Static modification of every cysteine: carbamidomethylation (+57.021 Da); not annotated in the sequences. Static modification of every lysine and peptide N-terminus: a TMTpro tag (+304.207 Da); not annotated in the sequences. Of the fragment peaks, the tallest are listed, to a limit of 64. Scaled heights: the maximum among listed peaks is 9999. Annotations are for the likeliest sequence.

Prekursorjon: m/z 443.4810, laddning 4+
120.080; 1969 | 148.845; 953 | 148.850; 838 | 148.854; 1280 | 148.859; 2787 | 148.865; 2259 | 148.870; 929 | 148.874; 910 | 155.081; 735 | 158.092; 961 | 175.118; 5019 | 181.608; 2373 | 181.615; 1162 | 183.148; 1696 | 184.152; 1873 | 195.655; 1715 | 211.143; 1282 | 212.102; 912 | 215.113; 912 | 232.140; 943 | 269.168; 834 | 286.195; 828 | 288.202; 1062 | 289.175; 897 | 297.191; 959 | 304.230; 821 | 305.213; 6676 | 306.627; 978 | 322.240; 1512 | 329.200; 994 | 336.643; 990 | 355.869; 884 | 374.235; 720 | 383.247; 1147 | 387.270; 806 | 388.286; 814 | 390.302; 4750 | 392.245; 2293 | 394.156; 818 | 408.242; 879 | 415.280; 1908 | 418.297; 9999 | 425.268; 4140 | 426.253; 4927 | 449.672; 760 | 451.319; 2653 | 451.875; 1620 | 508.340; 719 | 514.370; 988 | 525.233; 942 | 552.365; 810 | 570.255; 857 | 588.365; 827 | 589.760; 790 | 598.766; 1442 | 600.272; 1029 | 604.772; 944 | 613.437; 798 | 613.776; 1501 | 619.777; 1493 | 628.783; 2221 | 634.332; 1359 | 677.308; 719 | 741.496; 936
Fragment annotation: 175.118 [y(1)], 288.202 [y(2)], 387.270 [y(3)], 634.332 [y(5)], 394.156 [y(6)^2], 600.272 [y(10)^2], 628.783 [y(11)^2], 677.308 [y(12)^2], 418.297 [b(1)], 158.092 [y(1)-NH3], 449.672 [y(7)-H2O^2], 619.777 [y(11)-H2O^2], 390.302 [a(1)], 212.102 [PGG internal], 305.213 [cleaved tag]
Candidates:
* IPGGIIEDSCVLR with a calcium ion in place of two protons (+37.947 Da) (unlocalised) [strong]
Source protein: T-complex protein 1 subunit gamma (CCT3, P49368)
Location: 204-216
Precursor neutral mass: 1769.895 Da

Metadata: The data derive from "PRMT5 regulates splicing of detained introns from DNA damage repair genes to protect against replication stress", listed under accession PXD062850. Origin (species): Homo sapiens. Sample details: material: Merkel cell carcinoma cells. The digestion used trypsin. MS instrument: Orbitrap Eclipse | fragmentation: HCD.